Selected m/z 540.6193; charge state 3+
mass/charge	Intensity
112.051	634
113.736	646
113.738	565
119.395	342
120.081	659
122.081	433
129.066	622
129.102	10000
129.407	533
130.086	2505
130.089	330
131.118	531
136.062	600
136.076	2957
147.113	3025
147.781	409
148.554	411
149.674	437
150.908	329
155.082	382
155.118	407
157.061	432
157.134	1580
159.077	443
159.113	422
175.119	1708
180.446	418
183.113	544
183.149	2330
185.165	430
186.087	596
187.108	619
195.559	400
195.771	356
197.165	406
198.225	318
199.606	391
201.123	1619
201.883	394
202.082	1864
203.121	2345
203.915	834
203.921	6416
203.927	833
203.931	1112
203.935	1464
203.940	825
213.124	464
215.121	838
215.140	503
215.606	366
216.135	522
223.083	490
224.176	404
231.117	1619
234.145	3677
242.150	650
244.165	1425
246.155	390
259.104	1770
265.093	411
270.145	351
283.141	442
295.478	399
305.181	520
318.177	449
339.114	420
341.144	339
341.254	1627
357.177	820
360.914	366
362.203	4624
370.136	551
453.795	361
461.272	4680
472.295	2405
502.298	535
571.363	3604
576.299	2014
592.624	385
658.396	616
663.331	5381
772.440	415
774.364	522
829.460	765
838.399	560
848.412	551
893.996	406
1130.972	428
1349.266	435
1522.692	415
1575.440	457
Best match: KIVMVSNGQSDVGASK
Confidence in the match: firm
Lower-ranked matches: none found
Calculated monoisotopic mass: 1618.8349 Da; Matched intensity: 47%; Bonds covered: 13 of 15; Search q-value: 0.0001; Measured neutral mass: 1618.836 Da; Order not shown by the fragments: K1-V3
Ion assignments: 129.102 (y1-H2O), 130.086 (y1-NH3), 147.113 (y1), 216.135 (y2-H2O), 224.176 (b2-H2O), 234.145 (y2), 259.104 (int SNG), 305.181 (y3), 341.254 (b3), 362.203 (y4), 461.272 (y5), 472.295 (b4), 571.363 (b5), 576.299 (y6), 658.396 (b6), 663.331 (y7), 772.440 (b7), 774.364 (y8-NH3), 829.460 (b8), 848.412 (y9)

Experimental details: The proteins had been digested by trypsin. Measured on Q Exactive.